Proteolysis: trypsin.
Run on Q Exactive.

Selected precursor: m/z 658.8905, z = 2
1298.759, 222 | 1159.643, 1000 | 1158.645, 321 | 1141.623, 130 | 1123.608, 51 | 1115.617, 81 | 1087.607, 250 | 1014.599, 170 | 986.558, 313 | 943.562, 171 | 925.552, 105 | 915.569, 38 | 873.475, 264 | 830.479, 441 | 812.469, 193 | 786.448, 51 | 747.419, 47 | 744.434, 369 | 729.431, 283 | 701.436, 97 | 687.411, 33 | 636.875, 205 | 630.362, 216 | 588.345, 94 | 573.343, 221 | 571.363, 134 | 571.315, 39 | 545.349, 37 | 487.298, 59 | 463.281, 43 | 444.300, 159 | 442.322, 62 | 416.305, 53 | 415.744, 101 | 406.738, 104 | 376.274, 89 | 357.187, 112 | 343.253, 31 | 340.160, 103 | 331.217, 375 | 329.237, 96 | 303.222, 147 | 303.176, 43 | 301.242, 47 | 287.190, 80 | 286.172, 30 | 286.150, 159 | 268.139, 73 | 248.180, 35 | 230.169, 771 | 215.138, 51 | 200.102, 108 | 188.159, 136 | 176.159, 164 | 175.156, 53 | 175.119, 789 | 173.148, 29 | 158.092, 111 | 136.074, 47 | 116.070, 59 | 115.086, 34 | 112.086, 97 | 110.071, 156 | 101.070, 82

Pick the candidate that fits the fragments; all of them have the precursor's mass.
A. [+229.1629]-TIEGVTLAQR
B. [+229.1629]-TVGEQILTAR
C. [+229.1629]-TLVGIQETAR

Answer A: [+229.1629]-TIEGVTLAQR. Tally of matched b and y ions: 16 for A, 7 for B and 5 for C.

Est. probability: 99%
Peaks accounted for: 101.070 [imm Q], 112.086 [imm R-NH3], 158.092 [y1-NH3], 175.119 [y1], 200.102 [internal AQ], 215.138 [internal TL], 230.169 [intact tag], 286.150 [y2-NH3], 303.176 [y2], 303.222 [a1], 331.217 [b1], 357.187 [y3-NH3], 416.305 [a2], 444.300 [b2], 487.298 [y4], 545.349 [a3], 571.315 [y5-NH3], 573.343 [b3], 588.345 [y5], 630.362 [b4], 687.411 [y6], 701.436 [a5], 729.431 [b5], 744.434 [y7], 812.469 [b6-H2O], 830.479 [b6], 873.475 [y8], 915.569 [a7], 925.552 [b7-H2O], 943.562 [b7], 986.558 [y9], 1014.599 [b8]